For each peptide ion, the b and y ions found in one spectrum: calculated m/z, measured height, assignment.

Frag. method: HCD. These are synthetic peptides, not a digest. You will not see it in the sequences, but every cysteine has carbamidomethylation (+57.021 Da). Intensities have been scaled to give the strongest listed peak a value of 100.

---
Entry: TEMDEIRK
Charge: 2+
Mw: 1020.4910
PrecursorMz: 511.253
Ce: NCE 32
masses: [147.113,231.098,303.214,330.687,362.138,396.208,416.298,438.200,460.729,545.341,660.367,791.408,875.393,920.451]
heights: [4,65,4,2,2,22,13,1,10,19,39,100,2,8]
ion: ["y1+","b2+","y2+","y5++","b3+","y6++","y3+","b7++","y7++","y4+","y5+","y6+","b7+","y7+"]

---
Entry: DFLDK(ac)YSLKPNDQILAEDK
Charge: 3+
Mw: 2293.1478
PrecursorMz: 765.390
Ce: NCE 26
masses: [147.113,262.140,263.103,376.187,391.182,462.219,491.214,571.788,575.304,635.836,661.319,688.388,692.378,735.894,816.446,817.425,824.383,902.478,911.415,931.473,959.991,1016.534,1017.015,1024.499,1045.516,1142.569,1270.664]
heights: [9,14,68,12,6,16,8,16,18,26,13,7,7,42,9,70,5,36,1,4,100,68,71,2,4,50,6]
ion: ["y1+","y2+","b2+","b3+","y3+","y4+","b4+","y10++","y5+","y11++","b5+","y6+","y12++","y13++","y7+","y14++","b6+","y15++","b7+","y8+","y16++","y17++","b17++","b8+","y9+","y10+","y11+"]

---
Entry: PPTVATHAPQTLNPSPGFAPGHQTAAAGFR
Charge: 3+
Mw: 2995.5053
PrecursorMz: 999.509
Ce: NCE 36
masses: [175.119,195.113,296.160,352.690,379.209,388.208,395.229,436.735,450.246,466.266,479.746,500.764,508.257,521.283,551.288,556.783,567.314,592.320,664.852,693.368,704.373,742.873,775.410,786.389,821.426,958.485,1000.521,1015.507,1101.569,1112.560,1183.597,1214.653,1328.696,1330.665,1387.687,1484.739,1571.771,1668.824]
heights: [12,3,10,10,9,9,18,3,9,17,10,22,4,9,12,26,9,21,14,24,31,20,67,3,25,5,8,9,3,100,25,4,14,10,5,55,9,21]
ion: ["y1+","b2+","b3+","b7++","y3+","b8++","b4+","b9++","y4+","b5+","y9++","b10++","y10++","y5+","b11++","y11++","b6+","y6+","b13++","y7+","b7+","y15++","b8+","y16++","y8+","y9+","b10+","y10+","b11+","y11+","y12+","b12+","b13+","y13+","y14+","y15+","y16+","y17+"]